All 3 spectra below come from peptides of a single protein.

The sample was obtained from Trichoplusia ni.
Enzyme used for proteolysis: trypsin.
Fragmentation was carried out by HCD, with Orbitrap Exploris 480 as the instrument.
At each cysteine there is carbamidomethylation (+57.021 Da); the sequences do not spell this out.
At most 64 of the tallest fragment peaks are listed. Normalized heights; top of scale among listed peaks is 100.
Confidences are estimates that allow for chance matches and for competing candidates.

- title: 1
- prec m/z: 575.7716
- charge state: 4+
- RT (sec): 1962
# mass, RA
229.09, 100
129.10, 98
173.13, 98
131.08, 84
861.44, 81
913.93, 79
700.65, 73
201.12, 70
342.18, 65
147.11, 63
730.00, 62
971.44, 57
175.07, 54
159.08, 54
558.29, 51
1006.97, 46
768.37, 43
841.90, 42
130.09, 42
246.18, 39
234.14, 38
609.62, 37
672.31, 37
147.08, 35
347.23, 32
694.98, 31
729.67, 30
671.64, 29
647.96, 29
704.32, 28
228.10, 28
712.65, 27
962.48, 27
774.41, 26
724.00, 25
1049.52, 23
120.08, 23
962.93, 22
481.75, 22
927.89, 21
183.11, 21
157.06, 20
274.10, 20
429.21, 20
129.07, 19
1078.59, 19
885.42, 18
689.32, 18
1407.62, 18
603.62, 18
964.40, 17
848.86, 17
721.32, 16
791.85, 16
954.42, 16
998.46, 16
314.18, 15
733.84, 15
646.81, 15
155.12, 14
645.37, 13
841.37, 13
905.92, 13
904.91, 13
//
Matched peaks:
- imm. F, 120.08
- y1-H2O, 129.10
- y1-NH3, 130.09
- int(SA-CO), 131.08
- int(SS-CO), 147.08
- y1, 147.11
- int(SS-H2O), 157.06
- int(SA), 159.08
- a2, 173.13
- int(SS), 175.07
- b2-H2O, 183.11
- b2, 201.12
- y2, 246.18
- int(SAD), 274.10
- y5-H2O²⁺, 314.18
- y8²⁺, 481.75
- y16³⁺, 609.62
- y5, 645.37
- y11²⁺, 646.81
- y17³⁺, 647.96
- y18³⁺, 671.64
- y19³⁺, 700.65
- y12²⁺, 704.32
- y20³⁺, 729.67
- y20³⁺ isotope, 730.00
- y13²⁺, 768.37
- y6, 774.41
- y14²⁺, 841.90
- y7, 861.44
- y15²⁺, 885.42
- y16-H2O²⁺, 904.91
- y16²⁺, 913.93
- b18-H2O²⁺, 954.42
- y8, 962.48
- y17-NH3²⁺, 962.93
- y17²⁺, 971.44
- y18-NH3²⁺, 998.46
- y18²⁺, 1006.97
- y9, 1049.52
- y12, 1407.62
ID: LSSADGSFKDENSTSENREVK
Estimated confidence: 99%

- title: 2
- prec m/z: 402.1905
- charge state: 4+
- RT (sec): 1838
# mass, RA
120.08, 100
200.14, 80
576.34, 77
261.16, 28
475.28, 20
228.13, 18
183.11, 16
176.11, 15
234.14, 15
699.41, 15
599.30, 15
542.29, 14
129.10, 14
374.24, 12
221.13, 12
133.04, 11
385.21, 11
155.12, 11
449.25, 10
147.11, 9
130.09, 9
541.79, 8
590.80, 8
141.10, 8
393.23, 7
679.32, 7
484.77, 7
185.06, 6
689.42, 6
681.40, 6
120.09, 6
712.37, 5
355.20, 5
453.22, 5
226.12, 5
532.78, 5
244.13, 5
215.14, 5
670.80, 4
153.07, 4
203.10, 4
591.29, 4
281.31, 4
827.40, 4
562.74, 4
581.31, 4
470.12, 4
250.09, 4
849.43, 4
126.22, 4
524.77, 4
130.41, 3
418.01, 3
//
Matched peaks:
- imm. F, 120.08
- y1-H2O, 129.10
- y1-NH3, 130.09
- imm. C(cam), 133.04
- y1, 147.11
- a2, 221.13
- y2, 234.14
- y8²⁺, 449.25
- y12³⁺, 453.22
- y9²⁺, 484.77
- y10-H2O²⁺, 532.78
- y10²⁺, 541.79
- y11-NH3²⁺, 590.80
- y11²⁺, 599.30
- y12-NH3²⁺, 670.80
- y12²⁺, 679.32
ID: FTCDNAGRLAEHSK
Estimated confidence: 99%

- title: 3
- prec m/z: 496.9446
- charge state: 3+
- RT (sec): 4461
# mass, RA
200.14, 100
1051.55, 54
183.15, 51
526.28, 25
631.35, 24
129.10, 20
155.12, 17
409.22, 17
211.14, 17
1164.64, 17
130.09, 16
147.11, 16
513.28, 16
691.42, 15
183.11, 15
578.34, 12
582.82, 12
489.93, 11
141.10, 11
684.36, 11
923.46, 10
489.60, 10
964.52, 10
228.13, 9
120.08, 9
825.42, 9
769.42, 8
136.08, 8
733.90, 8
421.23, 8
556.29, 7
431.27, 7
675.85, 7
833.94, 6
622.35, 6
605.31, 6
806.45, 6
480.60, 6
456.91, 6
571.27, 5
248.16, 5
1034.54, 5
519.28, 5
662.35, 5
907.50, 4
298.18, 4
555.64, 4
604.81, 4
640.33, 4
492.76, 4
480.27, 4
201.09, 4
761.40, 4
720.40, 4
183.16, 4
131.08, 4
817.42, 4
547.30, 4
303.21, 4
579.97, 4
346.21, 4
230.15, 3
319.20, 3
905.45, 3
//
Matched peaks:
- imm. F, 120.08
- y1-H2O, 129.10
- y1-NH3, 130.09
- y1, 147.11
- int(IP-CO), 183.15
- a2, 200.14
- int(IP), 211.14
- b2, 228.13
- int(PLS), 298.18
- y2, 303.21
- y5²⁺, 346.21
- y11³⁺, 421.23
- y3, 431.27
- y9²⁺, 526.28
- int(PLSGTD), 571.27
- y4, 578.34
- y10²⁺, 582.82
- y11-H2O²⁺, 622.35
- y11²⁺, 631.35
- y5, 691.42
- y6, 806.45
- y7, 907.50
- y8, 964.52
- y9, 1051.55
- y10, 1164.64
ID: NIPLSGTDLFQRK
Estimated confidence: 99%

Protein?
Zinc finger protein 91-like isoform X1 (LOC113500940, A0A7E5WAF0).